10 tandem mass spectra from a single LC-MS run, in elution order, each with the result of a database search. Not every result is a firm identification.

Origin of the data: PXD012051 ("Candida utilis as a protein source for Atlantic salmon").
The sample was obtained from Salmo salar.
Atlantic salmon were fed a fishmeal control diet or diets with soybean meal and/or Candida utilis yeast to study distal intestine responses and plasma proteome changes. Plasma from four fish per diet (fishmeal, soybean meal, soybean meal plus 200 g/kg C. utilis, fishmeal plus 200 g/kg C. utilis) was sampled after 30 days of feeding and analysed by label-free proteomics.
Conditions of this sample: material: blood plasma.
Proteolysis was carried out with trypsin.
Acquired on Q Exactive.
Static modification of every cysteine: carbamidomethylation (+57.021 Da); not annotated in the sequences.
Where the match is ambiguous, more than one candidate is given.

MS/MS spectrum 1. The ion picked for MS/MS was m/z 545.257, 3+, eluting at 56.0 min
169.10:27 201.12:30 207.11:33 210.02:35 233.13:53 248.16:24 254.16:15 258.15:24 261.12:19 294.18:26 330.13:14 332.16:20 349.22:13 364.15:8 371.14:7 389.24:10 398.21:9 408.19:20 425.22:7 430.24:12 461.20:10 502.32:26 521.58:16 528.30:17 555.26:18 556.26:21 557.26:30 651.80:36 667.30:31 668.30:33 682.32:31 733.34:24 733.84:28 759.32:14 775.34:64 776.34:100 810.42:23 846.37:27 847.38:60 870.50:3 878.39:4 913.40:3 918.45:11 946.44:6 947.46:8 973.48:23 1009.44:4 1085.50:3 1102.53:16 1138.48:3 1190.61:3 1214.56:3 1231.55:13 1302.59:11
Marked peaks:
294.18	y2 +FK
425.22	y3 +M
682.32	y5 +EQ
810.42	y6 +K
973.48	y7 +Y
1102.53	y8 +E
1231.55	y9 +E
1302.59	y10 +A
651.80	y10++
733.34	y11++ +Y
521.58	y12+++ +P
169.10	b2 +AP
332.16	b3 +Y
1085.50	y8-NH3
330.13	int AEE
364.15	int YAE
461.20	int PYAE
733.84	y11++ 13C
Leading candidate: APYAEEYKEQMFK (firm)
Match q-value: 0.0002; Neutral mass: 1632.749 Da

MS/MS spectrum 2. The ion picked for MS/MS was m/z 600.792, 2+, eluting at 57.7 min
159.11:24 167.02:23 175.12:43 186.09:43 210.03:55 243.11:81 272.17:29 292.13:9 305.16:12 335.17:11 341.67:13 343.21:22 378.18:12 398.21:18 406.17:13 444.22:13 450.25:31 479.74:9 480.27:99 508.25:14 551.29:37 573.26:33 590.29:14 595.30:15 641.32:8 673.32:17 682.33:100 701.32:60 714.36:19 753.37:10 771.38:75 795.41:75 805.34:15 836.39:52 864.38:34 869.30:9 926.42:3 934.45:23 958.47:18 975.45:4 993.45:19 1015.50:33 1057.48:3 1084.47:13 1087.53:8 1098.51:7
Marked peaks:
175.12	y1 +R
272.17	y2 +P
343.21	y3 +A
480.27	y4 +H
595.30	y5 +D
682.33	y6 +S
341.67	y6++
795.41	y7 +I
398.21	y7++
958.47	y8 +Y
479.74	y8++
1015.50	y9 +G
508.25	y9++
186.09	b2 +(+43.01)-AA
243.11	b3 +G
406.17	b4 +Y
378.18	a4
292.13	int AGY
Leading candidate: (+43.01)-AAGYISDHAPR (good)
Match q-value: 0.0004; Neutral mass: 1199.569 Da

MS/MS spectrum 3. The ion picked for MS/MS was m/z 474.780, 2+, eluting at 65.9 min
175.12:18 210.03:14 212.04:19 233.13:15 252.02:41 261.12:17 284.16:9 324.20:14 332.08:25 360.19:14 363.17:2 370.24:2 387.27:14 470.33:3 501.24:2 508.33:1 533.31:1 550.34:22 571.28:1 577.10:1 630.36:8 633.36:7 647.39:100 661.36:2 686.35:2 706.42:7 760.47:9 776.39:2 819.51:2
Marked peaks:
175.12	y1 +R
387.27	y3 +VL
550.34	y4 +Y
647.39	y5 +P
324.20	y5++
760.47	y6 +I
661.36	b6
370.24	y3-NH3
533.31	y4-NH3
630.36	y5-NH3
284.16	b3-H2O
633.36	a6
233.13	int PY-CO
261.12	int PY
360.19	int PYV
Leading candidate: STIPYVLR (firm)
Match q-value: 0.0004; Neutral mass: 947.545 Da

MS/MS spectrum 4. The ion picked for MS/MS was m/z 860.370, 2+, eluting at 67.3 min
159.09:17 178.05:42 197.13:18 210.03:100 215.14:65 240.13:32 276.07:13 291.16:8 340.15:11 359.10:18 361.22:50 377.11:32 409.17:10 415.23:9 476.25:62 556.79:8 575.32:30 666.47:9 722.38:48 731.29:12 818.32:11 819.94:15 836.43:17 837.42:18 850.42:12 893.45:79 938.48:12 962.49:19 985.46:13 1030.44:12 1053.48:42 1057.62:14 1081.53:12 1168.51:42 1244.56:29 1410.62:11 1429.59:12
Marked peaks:
291.16	y3 +SGK
731.29	y7
1030.44	y10 +DAI
1244.56	y12 +TL
377.11	b3 +CSE
1429.59	b13
359.10	b3-H2O
Leading candidate: CSEVTLDAITSDDSGK + a sodium ion in place of a proton (+21.982 Da) (site open) (tentative)
Neutral mass: 1718.725 Da

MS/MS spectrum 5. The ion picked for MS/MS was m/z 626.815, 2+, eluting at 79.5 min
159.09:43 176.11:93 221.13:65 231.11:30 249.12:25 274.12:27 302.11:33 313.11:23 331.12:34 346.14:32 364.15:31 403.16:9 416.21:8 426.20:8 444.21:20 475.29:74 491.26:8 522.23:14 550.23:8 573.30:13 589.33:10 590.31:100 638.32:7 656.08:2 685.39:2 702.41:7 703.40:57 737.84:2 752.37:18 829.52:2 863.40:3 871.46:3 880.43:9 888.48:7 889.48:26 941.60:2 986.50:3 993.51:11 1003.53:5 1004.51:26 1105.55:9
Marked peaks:
475.29	y4
590.31	y5 +N(+0.98)
703.40	y6 +I
889.48	y7 +W
1004.51	y8 +D
1105.55	y9 +T
249.12	b2 +FT
364.15	b3 +D
550.23	b4 +W
685.39	y6-H2O
986.50	y8-H2O
231.11	b2-H2O
346.14	b3-H2O
221.13	a2
522.23	a4
274.12	int DW-CO
302.11	int DW
313.11	int N(+0.98)SQ-H2O
331.12	int N(+0.98)SQ
403.16	int TDW
444.21	int IN(+0.98)SQ
159.09	immonium W
Leading candidate: FTDWIN(+0.98)SQIK (firm)
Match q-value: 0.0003; Neutral mass: 1251.615 Da

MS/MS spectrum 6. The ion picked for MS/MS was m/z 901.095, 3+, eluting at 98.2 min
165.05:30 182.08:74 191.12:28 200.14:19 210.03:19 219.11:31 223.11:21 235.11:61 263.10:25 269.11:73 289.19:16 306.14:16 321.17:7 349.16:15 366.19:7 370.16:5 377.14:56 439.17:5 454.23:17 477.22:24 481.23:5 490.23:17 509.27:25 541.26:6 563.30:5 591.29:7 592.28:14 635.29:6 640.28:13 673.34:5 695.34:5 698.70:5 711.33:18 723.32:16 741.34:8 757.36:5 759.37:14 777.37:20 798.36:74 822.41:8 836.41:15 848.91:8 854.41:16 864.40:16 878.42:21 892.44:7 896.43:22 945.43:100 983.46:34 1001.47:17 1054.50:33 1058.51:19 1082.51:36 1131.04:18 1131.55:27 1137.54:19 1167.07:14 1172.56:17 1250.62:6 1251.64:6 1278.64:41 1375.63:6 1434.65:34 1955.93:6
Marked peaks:
182.08	y1 +Y
269.11	y2 +S
370.16	y3 +T
635.29	y11++
219.11	b2 +FA
306.14	b3 +S
759.37	b7
896.43	b8 +H
1082.51	b9 +W
1278.64	b11 +PV
1131.04	b20++
878.42	b8-H2O
1001.47	b18-NH3++
191.12	a2
349.16	int PGGH
439.17	int DHW
454.23	int PQLD
477.22	int PGGHQ
591.29	int PQLDH
640.28	int PGGHQY
777.37	int PQLDHW
1131.55	b20++ 13C
Leading candidate: FASPQLDHWPVPGGHQYTLEATSY (good)
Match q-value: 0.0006; Neutral mass: 2700.263 Da

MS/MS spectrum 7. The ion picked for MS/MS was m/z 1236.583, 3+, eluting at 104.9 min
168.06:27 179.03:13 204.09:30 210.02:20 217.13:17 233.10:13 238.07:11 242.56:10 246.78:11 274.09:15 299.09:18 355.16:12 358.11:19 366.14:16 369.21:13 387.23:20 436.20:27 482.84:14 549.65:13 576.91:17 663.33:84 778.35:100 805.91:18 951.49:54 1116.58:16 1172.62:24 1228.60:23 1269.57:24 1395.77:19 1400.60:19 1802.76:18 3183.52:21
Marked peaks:
436.20	y4
663.33	y7 +GGI
778.35	y8 +N(+0.98)
1269.57	y12
1400.60	y13 +M
1802.76	y17
387.23	b4
1116.58	b11
369.21	b4-H2O
233.10	int TM
Leading candidate: ATLTMNKDGLATSGTTTLQGPFTMENTFN(+0.98)GGIDSSK (tentative)
Neutral mass: 3706.727 Da

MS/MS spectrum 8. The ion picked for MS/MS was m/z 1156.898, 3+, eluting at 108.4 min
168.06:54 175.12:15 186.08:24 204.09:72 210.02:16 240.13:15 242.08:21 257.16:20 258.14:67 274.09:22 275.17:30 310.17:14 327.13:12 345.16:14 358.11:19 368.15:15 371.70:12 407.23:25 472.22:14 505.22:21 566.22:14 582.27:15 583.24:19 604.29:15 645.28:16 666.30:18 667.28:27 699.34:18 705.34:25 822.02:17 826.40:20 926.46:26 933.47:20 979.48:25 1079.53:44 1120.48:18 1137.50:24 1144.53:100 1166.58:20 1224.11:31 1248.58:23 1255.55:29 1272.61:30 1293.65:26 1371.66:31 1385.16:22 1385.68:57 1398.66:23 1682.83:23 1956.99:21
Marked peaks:
275.17	y2 +QK
505.22	y4 +DD
604.29	y5 +V
705.34	y6 +T
933.47	y8 +EV
1956.99	y17
1166.58	y20++ +FN(+0.98)L
1224.11	y21++ +D
1385.68	y23++ +WH
472.22	b4
699.34	b7 +GAV
1137.50	b10 +WHD
257.16	y2-H2O
258.14	y2-NH3
327.13	b3-NH3
582.27	b6-H2O
583.24	b6-NH3
1120.48	b10-NH3
Leading candidate: TNQQGAVWHDFN(+0.98)LPNLDRDITVEVTVDDQK (speculative); or TNQQGAVWHDFNLPN(+0.98)LDRDITVEVTVDDQK (speculative); or TNQQGAVWHDFNLPNLDRDITVEVTVDDQK via the M+1 peak (speculative)
Neutral mass: 3467.672 Da

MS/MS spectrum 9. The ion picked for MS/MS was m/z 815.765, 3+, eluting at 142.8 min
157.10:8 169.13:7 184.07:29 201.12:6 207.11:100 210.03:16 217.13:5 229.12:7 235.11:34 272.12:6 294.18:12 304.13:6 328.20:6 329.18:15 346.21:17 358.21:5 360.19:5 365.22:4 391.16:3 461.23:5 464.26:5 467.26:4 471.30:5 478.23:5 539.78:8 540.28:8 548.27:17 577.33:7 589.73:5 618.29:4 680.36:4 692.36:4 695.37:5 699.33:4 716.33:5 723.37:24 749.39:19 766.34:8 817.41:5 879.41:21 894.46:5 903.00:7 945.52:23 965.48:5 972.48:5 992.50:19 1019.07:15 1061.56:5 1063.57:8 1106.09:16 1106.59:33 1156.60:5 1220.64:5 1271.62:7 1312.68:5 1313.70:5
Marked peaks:
346.21	y3 +QAK
461.23	y4 +D
548.27	y5 +S
766.34	y6 +W(+31.99)
879.41	y7 +L
992.50	y8 +I
945.52	y16++
1019.07	y17++ +F
1106.09	y19++ +SS
235.11	b2 +SF
201.12	y2-NH3
328.20	y3-H2O
329.18	y3-NH3
304.13	b3-H2O
391.16	b4-H2O
965.48	b9-H2O
207.11	a2
358.21	int PFL
1106.59	y19++ 13C
Leading candidate: SFSSFSALRPFLIILW(+31.99)SDQAK (tentative)
Neutral mass: 2444.273 Da

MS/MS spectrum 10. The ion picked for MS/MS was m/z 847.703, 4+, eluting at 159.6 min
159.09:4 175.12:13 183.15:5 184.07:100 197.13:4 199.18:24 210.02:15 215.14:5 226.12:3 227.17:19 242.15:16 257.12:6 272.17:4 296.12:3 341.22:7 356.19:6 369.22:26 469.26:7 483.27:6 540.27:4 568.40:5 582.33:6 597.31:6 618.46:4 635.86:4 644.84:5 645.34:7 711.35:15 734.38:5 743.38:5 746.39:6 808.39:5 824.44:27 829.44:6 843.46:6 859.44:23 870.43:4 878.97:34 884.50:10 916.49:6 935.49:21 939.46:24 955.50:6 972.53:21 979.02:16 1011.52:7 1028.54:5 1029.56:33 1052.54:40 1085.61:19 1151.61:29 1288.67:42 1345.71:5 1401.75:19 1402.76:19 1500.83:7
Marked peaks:
175.12	y1 +R
272.17	y2 +P
369.22	y3 +P
483.27	y4 +N
597.31	y5 +N
711.35	y6 +N
824.44	y7 +I
939.46	y8 +D
1052.54	y9 +I
1151.61	y10 +V
1288.67	y11 +H
644.84	y11++
1401.75	y12 +I
1500.83	y13 +V
843.46	y15++ +NA
878.97	y16++ +A
979.02	y18++ +SL
1029.56	y19++ +T
227.17	b2 +LI
884.50	b8
1028.54	b10 +SG
1011.52	b10-NH3
199.18	a2
197.13	int LT-H2O
215.14	int LT
242.15	int LQ
257.12	int ANA
341.22	int LQV
356.19	int ANAV
645.34	y11++ 13C
1402.76	y12 13C
Leading candidate: LILQVADMSGMGLTSLANAVIHVIDINNNPPR via the M+1 peak (firm)
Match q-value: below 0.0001; Neutral mass: 3386.783 Da (M+1 peak)